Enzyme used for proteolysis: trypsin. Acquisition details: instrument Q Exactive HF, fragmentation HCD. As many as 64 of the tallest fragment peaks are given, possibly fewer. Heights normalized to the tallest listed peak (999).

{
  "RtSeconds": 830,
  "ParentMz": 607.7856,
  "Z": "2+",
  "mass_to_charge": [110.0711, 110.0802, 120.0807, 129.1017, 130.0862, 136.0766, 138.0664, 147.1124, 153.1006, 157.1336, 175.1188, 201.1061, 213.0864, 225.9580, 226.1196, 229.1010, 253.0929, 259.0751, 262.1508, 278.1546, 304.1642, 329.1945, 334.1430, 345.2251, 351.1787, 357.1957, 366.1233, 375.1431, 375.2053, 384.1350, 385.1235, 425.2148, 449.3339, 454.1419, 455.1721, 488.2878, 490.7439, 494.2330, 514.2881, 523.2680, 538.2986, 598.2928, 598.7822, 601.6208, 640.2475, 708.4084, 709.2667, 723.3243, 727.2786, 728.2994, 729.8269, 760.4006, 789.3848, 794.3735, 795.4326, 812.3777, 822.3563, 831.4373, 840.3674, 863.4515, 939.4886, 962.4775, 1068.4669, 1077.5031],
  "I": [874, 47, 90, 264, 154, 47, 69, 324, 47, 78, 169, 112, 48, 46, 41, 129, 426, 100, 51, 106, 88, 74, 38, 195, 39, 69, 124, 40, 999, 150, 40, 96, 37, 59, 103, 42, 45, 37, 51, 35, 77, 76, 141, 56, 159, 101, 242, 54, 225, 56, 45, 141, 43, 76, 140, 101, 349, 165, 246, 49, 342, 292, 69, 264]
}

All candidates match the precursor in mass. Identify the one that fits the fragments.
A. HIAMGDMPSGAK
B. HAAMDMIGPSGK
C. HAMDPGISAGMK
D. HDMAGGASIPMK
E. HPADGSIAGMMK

Answer: D, HDMAGGASIPMK. Matched b and y ions: 3 for A, 3 for B, 6 for C, 15 for D and 4 for E.

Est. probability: 0.99
Ions assigned:
m/z 375.2053: y3
m/z 110.0711: Imm-H
m/z 253.0929: b2
m/z 822.3563: b9-18
m/z 147.1124: y1
m/z 962.4775: y10
m/z 129.1017: y1-18
m/z 1077.5031: y11
m/z 840.3674: b9
m/z 709.2667: b8-18
m/z 727.2786: b8
m/z 831.4373: y9
m/z 640.2475: b7
m/z 130.0862: y1-17
m/z 384.1350: b3
m/z 598.7822: precursor-18^2
m/z 760.4006: y8
m/z 229.1010: internal PM
m/z 366.1233: b3-18
m/z 201.1061: internal PM-28
m/z 278.1546: y2
m/z 455.1721: b4
m/z 357.1957: y3-18
m/z 1068.4669: b11
m/z 488.2878: y4